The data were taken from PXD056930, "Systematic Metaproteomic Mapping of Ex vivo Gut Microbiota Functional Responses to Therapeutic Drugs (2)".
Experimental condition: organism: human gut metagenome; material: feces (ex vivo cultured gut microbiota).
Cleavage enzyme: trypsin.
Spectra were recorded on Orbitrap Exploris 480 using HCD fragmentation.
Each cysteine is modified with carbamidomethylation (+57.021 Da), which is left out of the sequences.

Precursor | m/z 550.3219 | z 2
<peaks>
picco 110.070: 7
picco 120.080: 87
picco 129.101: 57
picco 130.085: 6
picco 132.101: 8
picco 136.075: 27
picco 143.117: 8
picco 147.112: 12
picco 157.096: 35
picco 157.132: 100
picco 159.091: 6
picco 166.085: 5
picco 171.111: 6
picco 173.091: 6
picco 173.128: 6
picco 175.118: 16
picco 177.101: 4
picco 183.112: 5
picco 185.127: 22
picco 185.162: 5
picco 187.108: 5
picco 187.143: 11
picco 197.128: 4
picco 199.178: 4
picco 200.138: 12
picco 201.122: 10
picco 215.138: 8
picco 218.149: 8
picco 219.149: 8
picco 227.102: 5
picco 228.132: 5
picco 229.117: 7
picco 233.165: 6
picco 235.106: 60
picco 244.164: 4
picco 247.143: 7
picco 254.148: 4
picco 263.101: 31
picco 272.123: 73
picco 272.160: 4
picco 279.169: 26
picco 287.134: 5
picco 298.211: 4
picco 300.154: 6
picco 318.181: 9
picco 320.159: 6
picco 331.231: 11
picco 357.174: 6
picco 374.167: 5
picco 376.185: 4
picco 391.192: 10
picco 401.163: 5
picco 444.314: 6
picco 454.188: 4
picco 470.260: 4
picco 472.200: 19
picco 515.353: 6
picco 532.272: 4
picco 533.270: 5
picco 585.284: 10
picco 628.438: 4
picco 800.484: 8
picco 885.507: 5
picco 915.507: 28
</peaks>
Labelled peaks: 147.112 = y1 +K, 218.149 = y2 +A, 331.231 = y3 +L, 444.314 = y4 +I, 515.353 = y5 +A, 628.438 = y6 +I, 800.484 = y8 +GD, 915.507 = y9 +D, 185.127 = b2 +AI, 300.154 = b3 +D, 357.174 = b4 +G, 472.200 = b5 +D, 585.284 = b6 +I, 129.101 = y1-H2O, 130.085 = y1-NH3, 200.138 = y2-H2O, 201.122 = y2-NH3, 454.188 = b5-H2O, 157.132 = a2, 272.160 = a3, 298.211 = internal-IAI, 401.163 = internal-IDGD
Suggested sequence: AIDGDIAILAK [uncertain]; or AIDGDLAILAK [uncertain]
The I/L forms fit the peaks equally well.